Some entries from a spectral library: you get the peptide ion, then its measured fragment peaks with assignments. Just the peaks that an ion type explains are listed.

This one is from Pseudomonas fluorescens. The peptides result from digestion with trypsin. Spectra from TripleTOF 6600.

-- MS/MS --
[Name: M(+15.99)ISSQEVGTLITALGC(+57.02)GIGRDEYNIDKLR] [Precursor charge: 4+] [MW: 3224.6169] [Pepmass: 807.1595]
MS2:
2965.488 (rel. 15) "y27+"
2435.294 (rel. 19) "y22+"
2277.209 (rel. 5) "y20+"
2164.104 (rel. 41) "y19+"
2146.073 (rel. 4) "y19-H2O+"
2051.038 (rel. 100) "y18+"
1949.980 (rel. 33) "y17+"
1878.947 (rel. 25) "y16+"
1765.874 (rel. 42) "y15+"
1613.825 (rel. 5) "b16-CH4SO+"
1267.664 (rel. 3) "y23++"
1189.619 (rel. 4) "y21++"
1062.506 (rel. 10) "b10+"
1050.564 (rel. 4) "y8+"
1044.499 (rel. 8) "b10-H2O+"
1017.518 (rel. 8) "y18-NH3++"
949.431 (rel. 6) "b9+"
931.424 (rel. 18) "b9-H2O+"
921.500 (rel. 3) "y7+"
812.430 (rel. 4) "y22+++"
791.375 (rel. 8) "b7+"
746.403 (rel. 3) "y12++"
692.292 (rel. 8) "b6+"
674.290 (rel. 3) "b6-H2O+"
416.299 (rel. 8) "y3+"
348.159 (rel. 4) "b3+"
261.126 (rel. 4) "b2+"
233.132 (rel. 15) "a2+"
175.119 (rel. 4) "y1+"
86.098 (rel. 28) "imm. L/I"
Estimated probability: 99%